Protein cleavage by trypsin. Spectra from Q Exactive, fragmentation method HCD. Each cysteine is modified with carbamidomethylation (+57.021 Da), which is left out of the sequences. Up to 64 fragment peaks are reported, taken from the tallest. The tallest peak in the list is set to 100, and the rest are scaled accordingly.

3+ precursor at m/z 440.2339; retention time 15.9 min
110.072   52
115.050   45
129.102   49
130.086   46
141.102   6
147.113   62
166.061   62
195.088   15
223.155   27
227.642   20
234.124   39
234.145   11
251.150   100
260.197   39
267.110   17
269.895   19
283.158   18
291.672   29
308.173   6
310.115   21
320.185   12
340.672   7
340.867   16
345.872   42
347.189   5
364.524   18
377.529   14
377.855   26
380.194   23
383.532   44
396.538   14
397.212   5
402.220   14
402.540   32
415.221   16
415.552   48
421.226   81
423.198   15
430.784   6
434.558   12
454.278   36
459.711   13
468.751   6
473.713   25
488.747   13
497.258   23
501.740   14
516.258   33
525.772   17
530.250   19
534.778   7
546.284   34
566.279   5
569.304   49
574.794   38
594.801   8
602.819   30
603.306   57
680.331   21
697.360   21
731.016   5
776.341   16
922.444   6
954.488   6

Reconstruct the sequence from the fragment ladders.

Converting the precursor at m/z 440.2339 (3+) to neutral mass gives 1317.680 Da.

Beginning at water plus a proton (19.018), read the y ions from the C-terminus:
y1 147.113: +128.095 = K
y2 260.197: +113.084 = L/I
y4 454.278: +194.081 = possibly G + H (order not shown)
y5 569.304: +115.026 = D
y6 697.360: +128.056 = Q
The gap from the last y ion to the whole peptide (MH+) is 621.33, which corresponds to a gap that this step does not resolve

The b series is read from the N-terminus and starts from a proton (1.007):
b2 251.150: +250.143 = possibly H + L/I (order not shown)
b3 380.194: +129.044 = E
b(n) 922.444: +542.250 = a gap that this step does not resolve
Delta mass, final b ion to full peptide (MH+ minus water): 378.23 = a gap that this step does not resolve

b 380.194 plus y 697.360 differs from the neutral mass plus two protons by 242.14 = possibly E + L/I, or K + N (order not shown)
b 922.444 plus y 454.278 differs from the neutral mass plus two protons by 57.03 = G
b 922.444 plus y 260.197 differs from the neutral mass plus two protons by 137.05 = H

That gives [250.143]E[242.14]QDGHLK; these steps do not settle the rest. Any L could be I.

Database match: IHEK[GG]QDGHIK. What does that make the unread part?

250.143 Da is IH, whose residues add up to 250.143.
242.14 Da is K[GG], whose residues add up to 242.138.
The whole peptide comes to 1317.679 Da, against 1317.680 measured.

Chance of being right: 0.99
Explained peaks: imm H = 110.072; y1-H2O = 129.102; y1-NH3 = 130.086; y1 = 147.113; a2 = 223.155; y4^2 = 227.642; b2 = 251.150; y2 = 260.197; int. GHI = 308.173; int. DGH = 310.115; y6-NH3^2 = 340.672; b3 = 380.194; y9^3 = 402.540; int. DGHI = 423.198; p-NH3^3 = 434.558; y4 = 454.278; y8-H2O^2 = 525.772; b8^2 = 530.250; y8^2 = 534.778; y5 = 569.304; y9^2 = 603.306; y6-NH3 = 680.331; y6 = 697.360; b7 = 922.444